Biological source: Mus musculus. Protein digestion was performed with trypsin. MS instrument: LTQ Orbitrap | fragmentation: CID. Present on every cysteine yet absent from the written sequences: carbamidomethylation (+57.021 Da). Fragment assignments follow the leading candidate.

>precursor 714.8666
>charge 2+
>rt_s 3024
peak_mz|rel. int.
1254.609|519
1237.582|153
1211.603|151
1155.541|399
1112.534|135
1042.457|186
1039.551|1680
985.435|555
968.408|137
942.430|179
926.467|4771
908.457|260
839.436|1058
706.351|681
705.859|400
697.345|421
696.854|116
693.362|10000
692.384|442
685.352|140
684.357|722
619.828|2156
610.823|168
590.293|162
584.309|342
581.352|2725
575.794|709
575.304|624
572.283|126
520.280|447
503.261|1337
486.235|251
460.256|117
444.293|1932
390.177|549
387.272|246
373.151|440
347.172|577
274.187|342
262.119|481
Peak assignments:
- y(2), 274.19
- y(3), 387.27
- y(4), 444.29
- y(5), 581.35
- y(7), 839.44
- y(8), 926.47
- y(9), 1039.55
- y(9)^2, 520.28
- y(10)^2, 584.31
- y(11)^2, 619.83
- b(2), 262.12
- b(3), 390.18
- b(4), 503.26
- b(5), 590.29
- b(8), 985.44
- b(9), 1042.46
- b(10), 1155.54
- b(11), 1254.61
- y(6)-H2O, 692.38
- y(6)-NH3, 693.36
- y(8)-H2O, 908.46
- y(10)-H2O^2, 575.30
- y(10)-NH3^2, 575.79
- y(11)-H2O^2, 610.82
- b(3)-NH3, 373.15
- b(4)-NH3, 486.24
- b(5)-H2O, 572.28
- b(8)-NH3, 968.41
- b(11)-NH3, 1237.58
- precursor-H2O^2, 705.86
- precursor-NH3^2, 706.35
Candidate peptides:
1. (carb)-FAQLSEEHGIVR, probability 0.80
Observed mass: 1427.719 Da